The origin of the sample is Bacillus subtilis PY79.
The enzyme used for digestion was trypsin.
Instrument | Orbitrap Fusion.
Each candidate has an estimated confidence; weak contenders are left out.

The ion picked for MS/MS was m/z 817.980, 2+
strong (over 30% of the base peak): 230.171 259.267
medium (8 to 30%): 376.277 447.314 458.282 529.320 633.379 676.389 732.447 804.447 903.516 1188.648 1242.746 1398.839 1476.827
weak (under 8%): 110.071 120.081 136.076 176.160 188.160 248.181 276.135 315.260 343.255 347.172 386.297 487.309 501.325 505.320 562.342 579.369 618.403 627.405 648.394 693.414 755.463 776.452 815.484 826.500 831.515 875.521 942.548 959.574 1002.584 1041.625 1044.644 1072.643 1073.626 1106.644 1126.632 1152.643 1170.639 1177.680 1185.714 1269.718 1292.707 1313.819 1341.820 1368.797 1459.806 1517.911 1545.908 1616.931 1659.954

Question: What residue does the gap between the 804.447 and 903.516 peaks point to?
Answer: The step is 99.069; valine (V) has residue mass 99.068 and matches it.

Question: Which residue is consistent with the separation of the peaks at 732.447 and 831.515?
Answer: The residue matching the gap of 99.068 is valine (V), residue mass 99.068.

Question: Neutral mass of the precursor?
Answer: It comes to 1633.945 Da, via (m/z − 1.00728) × 2.

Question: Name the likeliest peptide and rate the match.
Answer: (+229.16)-LDAFQVVADAK(+229.16) 99%

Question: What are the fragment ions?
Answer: 376.277 y1, 447.314 y2, 562.342 y3, 633.379 y4, 732.447 y5, 831.515 y6, 959.574 y7, 1106.644 y8, 1177.680 y9, 1292.707 y10, 343.255 b1, 458.282 b2, 529.320 b3, 676.389 b4, 804.447 b5, 903.516 b6, 1002.584 b7, 1073.626 b8, 1188.648 b9, 942.548 y7-NH3, 1170.639 b9-H2O, 315.260 a1, 501.325 a3, 648.394 a4, 776.452 a5, 875.521 a6, 276.135 internal FQ, 347.172 internal AFQ, 120.081 immonium F, 230.171 whole tag

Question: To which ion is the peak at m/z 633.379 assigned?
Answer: The ion y4 gives the peak at m/z 633.379; it corresponds to the last 4 residues (ADAK), charge 1+.

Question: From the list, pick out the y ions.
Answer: y1, y2, y3, y4, y5, y6, y7, y8, y9 and y10.

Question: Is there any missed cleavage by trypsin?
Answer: There are none.